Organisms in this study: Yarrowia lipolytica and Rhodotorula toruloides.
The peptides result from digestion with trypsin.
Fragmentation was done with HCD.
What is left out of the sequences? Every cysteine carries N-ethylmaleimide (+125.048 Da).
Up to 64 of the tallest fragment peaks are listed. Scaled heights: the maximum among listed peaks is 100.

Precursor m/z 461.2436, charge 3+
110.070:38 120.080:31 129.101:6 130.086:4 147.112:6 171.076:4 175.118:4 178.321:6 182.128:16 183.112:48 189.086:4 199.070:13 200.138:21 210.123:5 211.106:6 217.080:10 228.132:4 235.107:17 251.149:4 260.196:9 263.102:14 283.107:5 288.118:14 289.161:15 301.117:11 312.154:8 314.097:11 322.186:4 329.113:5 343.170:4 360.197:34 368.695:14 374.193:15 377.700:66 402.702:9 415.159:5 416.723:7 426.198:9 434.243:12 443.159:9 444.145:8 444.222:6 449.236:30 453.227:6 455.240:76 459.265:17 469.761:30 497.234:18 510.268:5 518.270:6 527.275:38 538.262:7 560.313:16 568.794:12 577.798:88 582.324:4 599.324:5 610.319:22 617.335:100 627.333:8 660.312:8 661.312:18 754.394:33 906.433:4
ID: QVTDALHGTVAGGR
Estimated probability: 99%
Formula: C57H96N20O20
Intensity explained: 73%
Neutral mass: 1380.709 Da
Annotation:
110.070: immonium H
175.118: y1
189.086: TD-CO internal
199.070: TD-H2O internal
200.138: a2
210.123: b2-H2O
211.106: b2-NH3
217.080: TD internal
228.132: b2
251.149: LH internal
288.118: TDA internal
289.161: y3
312.154: b3-NH3
322.186: ALH internal
343.170: y4-NH3
360.197: y4
368.695: y8-H2O²⁺
374.193: b7-H2O²⁺
377.700: y8²⁺
402.702: b8-H2O²⁺
426.198: b4-H2O
434.243: y9²⁺
453.227: b9-H2O²⁺
455.240: precursor-H2O³⁺
459.265: y5
469.761: y10²⁺
497.234: b5-H2O
518.270: y11-H2O²⁺
527.275: y11²⁺
560.313: y6
568.794: y12-H2O²⁺
577.798: y12²⁺
599.324: y7-H2O
610.319: b6-H2O
617.335: y7
627.333: y13²⁺
754.394: y8
906.433: b9-NH3